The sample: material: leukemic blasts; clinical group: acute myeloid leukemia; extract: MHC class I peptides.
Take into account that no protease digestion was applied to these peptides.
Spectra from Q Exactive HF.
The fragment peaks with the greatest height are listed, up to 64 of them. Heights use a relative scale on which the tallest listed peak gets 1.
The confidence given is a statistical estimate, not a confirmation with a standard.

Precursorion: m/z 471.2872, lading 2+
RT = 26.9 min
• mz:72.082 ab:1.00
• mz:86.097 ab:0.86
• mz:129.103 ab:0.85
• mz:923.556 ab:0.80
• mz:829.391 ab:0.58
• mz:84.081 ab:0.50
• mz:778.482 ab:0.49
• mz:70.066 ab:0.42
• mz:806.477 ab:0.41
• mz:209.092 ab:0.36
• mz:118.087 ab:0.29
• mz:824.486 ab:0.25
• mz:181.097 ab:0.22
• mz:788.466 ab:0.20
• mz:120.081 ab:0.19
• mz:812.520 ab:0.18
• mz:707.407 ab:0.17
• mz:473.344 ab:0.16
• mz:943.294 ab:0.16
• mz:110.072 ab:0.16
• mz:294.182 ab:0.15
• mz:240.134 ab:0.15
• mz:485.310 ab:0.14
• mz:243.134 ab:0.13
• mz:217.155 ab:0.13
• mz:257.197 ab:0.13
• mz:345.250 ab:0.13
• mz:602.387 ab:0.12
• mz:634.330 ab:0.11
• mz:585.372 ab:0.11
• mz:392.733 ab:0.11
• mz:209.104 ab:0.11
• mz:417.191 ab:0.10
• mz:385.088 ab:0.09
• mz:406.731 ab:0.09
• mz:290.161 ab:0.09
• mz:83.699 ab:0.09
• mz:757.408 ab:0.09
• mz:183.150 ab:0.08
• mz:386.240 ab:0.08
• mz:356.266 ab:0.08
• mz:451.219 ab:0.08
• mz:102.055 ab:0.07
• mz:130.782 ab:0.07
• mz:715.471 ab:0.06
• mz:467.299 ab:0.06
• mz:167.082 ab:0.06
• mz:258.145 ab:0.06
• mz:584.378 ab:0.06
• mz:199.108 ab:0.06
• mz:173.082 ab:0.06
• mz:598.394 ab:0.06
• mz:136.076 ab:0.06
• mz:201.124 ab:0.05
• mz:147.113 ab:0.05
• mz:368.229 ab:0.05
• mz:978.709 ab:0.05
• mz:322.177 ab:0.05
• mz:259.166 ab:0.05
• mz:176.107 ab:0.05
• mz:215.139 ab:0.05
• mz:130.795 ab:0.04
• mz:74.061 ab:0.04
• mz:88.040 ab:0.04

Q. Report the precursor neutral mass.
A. 940.560 Da; that is (m/z − 1.00728) times 2.

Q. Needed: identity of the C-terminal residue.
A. Valine, i.e. V.

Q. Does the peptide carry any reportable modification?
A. None to report.

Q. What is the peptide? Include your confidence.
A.
1) EPIEKKVV - 99%

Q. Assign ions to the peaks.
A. 70.07 (imm P) | 72.08 (imm V) | 84.08 (imm K-NH3) | 86.10 (imm L/I) | 102.06 (a1+) | 118.09 (y1+) | 199.11 (a2+) | 209.09 (b2-H2O+) | 215.14 (internal IE-CO) | 217.16 (y2+) | 240.13 (internal EK-H2O) | 243.13 (internal IE) | 257.20 (internal KK) | 258.15 (internal EK) | 290.16 (b5-H2O++) | 322.18 (b3-H2O+) | 345.25 (y3+) | 356.27 (internal KKV) | 368.23 (internal EKK-H2O) | 386.24 (internal EKK) | 451.22 (b4-H2O+) | 473.34 (y4+) | 485.31 (internal EKKV) | 584.38 (y5-H2O+) | 602.39 (y5+) | 707.41 (b6-H2O+) | 715.47 (y6+) | 806.48 (b7-H2O+) | 812.52 (y7+) | 824.49 (b7+)